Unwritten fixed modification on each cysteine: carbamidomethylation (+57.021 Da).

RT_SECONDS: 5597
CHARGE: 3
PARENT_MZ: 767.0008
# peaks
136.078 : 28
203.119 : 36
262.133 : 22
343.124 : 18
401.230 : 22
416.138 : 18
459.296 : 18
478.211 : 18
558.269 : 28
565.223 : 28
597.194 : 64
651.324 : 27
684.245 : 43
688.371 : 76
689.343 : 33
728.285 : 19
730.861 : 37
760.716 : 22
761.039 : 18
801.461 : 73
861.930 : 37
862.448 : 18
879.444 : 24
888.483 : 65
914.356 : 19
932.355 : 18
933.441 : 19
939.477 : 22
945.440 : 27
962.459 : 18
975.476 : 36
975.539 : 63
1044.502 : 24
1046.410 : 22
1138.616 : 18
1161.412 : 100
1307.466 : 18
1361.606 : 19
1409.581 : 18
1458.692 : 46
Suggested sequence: SGCEYSTFNDYSSLDNLAQK
Confidence in the match: very likely
Calculated monoisotopic mass: 2297.9747 Da
Precursor error: +2.6 ppm
Matched intensity: 46%
Bond coverage: 10 of 19
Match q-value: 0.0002
Protein match: MHD domain-containing protein (D915_007722, A0A4E0R592)
Location: 268-287
Taxon: Fasciola hepatica
Observed mass: 2297.981 Da
Stretches of unproven order: S1-E4, T7-F8, Y11-S12, D15-N16, L17-K20
Labelled peaks: 136.08 imm(Y); 401.23 y7++; 459.30 y4; 597.19 b5; 684.25 b6; 688.37 y6; 801.46 y7; 888.48 y8; 914.36 b8-H2O; 932.36 b8; 933.44 y16++; 1046.41 b9; 1161.41 b10; 1307.47 b11-NH3

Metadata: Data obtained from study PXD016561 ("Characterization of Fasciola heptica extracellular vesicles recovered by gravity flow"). The sample comes from Fasciola hepatica. The study characterises the protein cargo of extracellular vesicles released in vitro by adult Fasciola hepatica and isolated by a gravity flow dialysis method, comparing it with vesicles from differential centrifugation, and tests their immunomodulatory effects on murine dendritic cells. The deposited data are a shotgun proteomics identification of the gravity-flow vesicles. Recorded for this sample: material: extracellular vesicles from excretory-secretory products; time: adult stage, 5 h culture; extract: gravity flow dialysis isolation. The digesting enzyme was trypsin.